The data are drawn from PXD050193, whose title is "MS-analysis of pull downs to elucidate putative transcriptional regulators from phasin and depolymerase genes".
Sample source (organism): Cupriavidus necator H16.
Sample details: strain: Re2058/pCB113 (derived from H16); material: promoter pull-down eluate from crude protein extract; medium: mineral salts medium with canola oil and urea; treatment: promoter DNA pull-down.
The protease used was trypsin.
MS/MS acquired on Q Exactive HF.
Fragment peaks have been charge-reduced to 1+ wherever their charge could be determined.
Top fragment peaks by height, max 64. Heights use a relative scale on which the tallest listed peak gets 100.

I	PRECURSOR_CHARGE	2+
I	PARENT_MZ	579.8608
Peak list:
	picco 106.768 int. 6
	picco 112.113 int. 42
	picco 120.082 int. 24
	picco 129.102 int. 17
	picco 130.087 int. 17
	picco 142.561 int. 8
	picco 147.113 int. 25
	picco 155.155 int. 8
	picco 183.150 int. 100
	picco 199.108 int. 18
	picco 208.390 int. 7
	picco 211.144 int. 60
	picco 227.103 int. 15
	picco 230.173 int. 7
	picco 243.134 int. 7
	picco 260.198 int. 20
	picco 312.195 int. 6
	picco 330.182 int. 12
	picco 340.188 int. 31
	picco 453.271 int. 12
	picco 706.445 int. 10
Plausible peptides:
  (+26)-LAELFLSVLK (probable)
Modified residues: an acetaldehyde adduct on the N-terminus | Precursor error: +0.9 ppm | Intensity explained: 82% | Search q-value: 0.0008 | Species: Cupriavidus necator | Measured neutral mass: 1157.707 Da | Order not fixed by the main ion series: L1-A2, F5-V8
Ion assignments:
112.113: a1
120.082: immonium F
129.102: y1-H2O
130.087: y1-NH3
147.113: y1
183.150: a2
211.144: b2
243.134: int. EL
260.198: y2
312.195: a3
340.188: b3
453.271: b4
706.445: y6